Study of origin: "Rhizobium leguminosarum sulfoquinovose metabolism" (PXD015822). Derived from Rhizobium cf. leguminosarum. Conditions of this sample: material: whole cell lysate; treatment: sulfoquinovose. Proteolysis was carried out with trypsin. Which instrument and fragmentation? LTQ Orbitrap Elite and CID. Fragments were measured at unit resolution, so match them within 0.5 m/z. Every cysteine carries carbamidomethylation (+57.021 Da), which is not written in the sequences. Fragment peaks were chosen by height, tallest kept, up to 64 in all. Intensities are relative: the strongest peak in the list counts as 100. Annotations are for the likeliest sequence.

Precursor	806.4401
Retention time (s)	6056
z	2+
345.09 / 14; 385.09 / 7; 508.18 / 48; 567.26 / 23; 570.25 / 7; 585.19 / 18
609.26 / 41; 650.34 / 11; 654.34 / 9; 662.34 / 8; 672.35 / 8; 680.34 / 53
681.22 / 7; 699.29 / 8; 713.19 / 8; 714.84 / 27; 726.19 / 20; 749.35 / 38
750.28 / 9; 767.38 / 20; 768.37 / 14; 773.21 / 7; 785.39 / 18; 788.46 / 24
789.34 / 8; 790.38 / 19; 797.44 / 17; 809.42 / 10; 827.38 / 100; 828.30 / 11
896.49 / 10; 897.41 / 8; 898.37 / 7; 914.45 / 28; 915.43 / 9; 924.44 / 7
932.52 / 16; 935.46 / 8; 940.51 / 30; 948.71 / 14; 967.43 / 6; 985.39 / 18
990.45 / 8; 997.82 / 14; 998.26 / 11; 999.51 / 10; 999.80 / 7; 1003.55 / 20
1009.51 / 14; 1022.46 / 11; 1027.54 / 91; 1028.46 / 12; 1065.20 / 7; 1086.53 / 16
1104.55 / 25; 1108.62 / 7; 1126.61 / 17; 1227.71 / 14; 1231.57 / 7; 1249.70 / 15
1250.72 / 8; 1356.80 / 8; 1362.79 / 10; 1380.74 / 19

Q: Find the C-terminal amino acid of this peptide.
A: That is arginine (R).

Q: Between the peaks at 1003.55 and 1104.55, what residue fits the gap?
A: The match is threonine (T): gap 101.00, residue mass 101.05.

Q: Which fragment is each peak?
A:
y3: 345.09
y4: 508.18
y5: 609.26
y6: 680.34
y7: 827.38
y8: 940.51
y9: 1027.54
y10: 1126.61
y11: 1227.71
y12: 1356.80
b4: 385.09
b6: 585.19
b7: 672.35
b8: 785.39
b9: 932.52
b10: 1003.55
b11: 1104.55
b13: 1380.74
y6-H2O: 662.34
y7-H2O: 809.42
y9-H2O: 1009.51
y10-H2O: 1108.62
b6-H2O: 567.26
b7-H2O: 654.34
b8-H2O: 767.38
b9-H2O: 914.45
b11-H2O: 1086.53
b12-H2O: 1249.70
b13-H2O: 1362.79
precursor-H2O^2: 797.44
y6+i: 681.22
y7+i: 828.30
b9-H2O+i: 915.43
y9+i: 1028.46
b12-H2O+i: 1250.72

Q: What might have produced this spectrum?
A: AAIETVSLFATYLGR
Probability correct: 99%